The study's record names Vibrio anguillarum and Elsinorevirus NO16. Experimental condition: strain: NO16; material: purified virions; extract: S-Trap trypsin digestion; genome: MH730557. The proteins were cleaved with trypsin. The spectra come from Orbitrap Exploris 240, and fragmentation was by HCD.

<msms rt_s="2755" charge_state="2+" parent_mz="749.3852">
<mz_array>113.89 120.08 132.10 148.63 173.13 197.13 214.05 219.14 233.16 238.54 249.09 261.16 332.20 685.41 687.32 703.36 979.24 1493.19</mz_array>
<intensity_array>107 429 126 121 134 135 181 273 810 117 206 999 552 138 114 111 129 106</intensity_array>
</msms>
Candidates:
* LFALGTSNVQTM[+15.9949]SL | 70%
Precursor neutral mass: 1496.756 Da
Assignments: b2 (261.16) | a2 (233.16) | b3 (332.20) | immonium F (120.08) | y2 (219.14) | internal TM[+15.9949] (249.09) | y1 (132.10)